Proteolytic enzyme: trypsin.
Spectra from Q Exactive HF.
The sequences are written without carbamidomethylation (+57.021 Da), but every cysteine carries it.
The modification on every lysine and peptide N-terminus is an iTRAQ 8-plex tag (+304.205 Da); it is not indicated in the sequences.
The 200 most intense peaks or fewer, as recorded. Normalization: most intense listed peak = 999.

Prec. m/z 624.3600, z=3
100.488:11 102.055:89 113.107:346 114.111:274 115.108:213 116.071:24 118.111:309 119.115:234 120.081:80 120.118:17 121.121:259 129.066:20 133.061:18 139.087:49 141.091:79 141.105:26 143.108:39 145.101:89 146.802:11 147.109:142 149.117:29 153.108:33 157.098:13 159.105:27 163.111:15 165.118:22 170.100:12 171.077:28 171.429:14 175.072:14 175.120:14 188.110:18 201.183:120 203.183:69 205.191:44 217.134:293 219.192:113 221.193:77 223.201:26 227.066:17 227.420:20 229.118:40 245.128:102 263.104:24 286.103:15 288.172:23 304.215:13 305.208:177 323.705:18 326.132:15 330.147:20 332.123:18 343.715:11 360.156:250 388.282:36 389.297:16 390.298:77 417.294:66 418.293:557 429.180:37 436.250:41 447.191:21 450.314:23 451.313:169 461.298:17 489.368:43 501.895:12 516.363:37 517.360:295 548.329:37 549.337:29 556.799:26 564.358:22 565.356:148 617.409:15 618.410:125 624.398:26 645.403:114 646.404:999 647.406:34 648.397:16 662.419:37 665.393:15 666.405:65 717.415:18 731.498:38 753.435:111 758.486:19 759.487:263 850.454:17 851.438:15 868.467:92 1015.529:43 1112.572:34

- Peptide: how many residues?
  Length: 11 residues.

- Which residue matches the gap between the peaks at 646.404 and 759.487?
  They sit 113.083 apart, and that matches leucine or isoleucine (L/I) (residue mass 113.084).

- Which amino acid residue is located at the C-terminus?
  K, that is, lysine.

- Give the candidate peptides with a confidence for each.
  IVEIPFN(deam)STNK (confident)

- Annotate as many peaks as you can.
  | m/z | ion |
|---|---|
| 102.06 | immonium E |
| 113.11 | reporter ion |
| 114.11 | reporter ion |
| 115.11 | reporter ion |
| 118.11 | reporter ion |
| 119.12 | reporter ion |
| 120.12 | reporter ion |
| 121.12 | reporter ion |
| 217.13 | PF-CO internal |
| 229.12 | VE internal |
| 245.13 | PF internal |
| 305.21 | cleaved tag |
| 360.16 | PFN(deam) internal |
| 390.30 | a(1) |
| 418.29 | b(1) |
| 451.31 | y(1) |
| 489.37 | a(2) |
| 517.36 | b(2) |
| 548.33 | y(2)-NH3 |
| 556.80 | y(7)++ |
| 565.36 | y(2) |
| 618.41 | a(3) |
| 646.40 | b(3) |
| 647.41 | b(3) isotope |
| 648.40 | y(3)-H2O |
| 666.41 | y(3) |
| 753.44 | y(4) |
| 759.49 | b(4) |
| 850.45 | y(5)-H2O |
| 851.44 | y(5)-NH3 |
| 868.47 | y(5) |
| 1015.53 | y(6) |
| 1112.57 | y(7) |

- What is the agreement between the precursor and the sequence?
  The m/z calculates to 624.3627, so the error is -4.3 ppm.

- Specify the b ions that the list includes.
  b1, b2, b3 and b4.

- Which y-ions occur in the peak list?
  y1, y2, y3, y4, y5, y6 and y7.

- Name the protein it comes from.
  Sodium/potassium-transporting ATPase subunit alpha-1 (A0A8C2RUY5), residues 475 to 485; the same sequence is also encoded elsewhere (other genes: 6).